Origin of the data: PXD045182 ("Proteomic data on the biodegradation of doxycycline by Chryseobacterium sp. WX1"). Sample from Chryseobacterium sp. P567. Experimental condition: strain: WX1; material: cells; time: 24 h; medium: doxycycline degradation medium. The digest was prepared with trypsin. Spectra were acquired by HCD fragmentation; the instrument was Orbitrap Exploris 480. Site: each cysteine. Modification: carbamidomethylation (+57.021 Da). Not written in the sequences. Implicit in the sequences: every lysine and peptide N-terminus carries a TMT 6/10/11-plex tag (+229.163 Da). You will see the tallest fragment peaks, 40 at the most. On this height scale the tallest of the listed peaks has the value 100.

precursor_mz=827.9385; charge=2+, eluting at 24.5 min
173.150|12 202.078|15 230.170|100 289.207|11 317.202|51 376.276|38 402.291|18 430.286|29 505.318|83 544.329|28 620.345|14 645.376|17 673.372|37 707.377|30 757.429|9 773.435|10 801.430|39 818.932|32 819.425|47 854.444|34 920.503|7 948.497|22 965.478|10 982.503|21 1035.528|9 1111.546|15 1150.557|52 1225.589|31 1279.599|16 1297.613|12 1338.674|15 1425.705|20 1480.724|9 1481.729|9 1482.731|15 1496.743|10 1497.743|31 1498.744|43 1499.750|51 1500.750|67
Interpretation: SINEQFSDEK
Match confidence: 0.99
Mods: only the fixed ones
Calculated monoisotopic mass: 1653.8616 Da
Bond coverage: 9 of 9
Source protein: Glyoxalase/bleomycin resistance/extradiol dioxygenase family protein (EU348_09750, A0A411DMD9)
Position in protein: 28-37
Measured neutral mass: 1653.862 Da
Termini: one end was not made by the enzyme
Matched peaks: 230.170 (whole tag), 289.207 (a_1), 317.202 (b_1), 376.276 (y_1), 402.291 (a_2), 430.286 (b_2), 505.318 (y_2), 544.329 (b_3), 620.345 (y_3), 645.376 (a_4), 673.372 (b_4), 707.377 (y_4), 773.435 (a_5), 801.430 (b_5), 818.932 (precursor-H2O++), 819.425 (precursor-NH3++), 854.444 (y_5), 920.503 (a_6), 948.497 (b_6), 965.478 (y_6-NH3), 982.503 (y_6), 1035.528 (b_7), 1111.546 (y_7), 1150.557 (b_8), 1225.589 (y_8), 1279.599 (b_9), 1338.674 (y_9)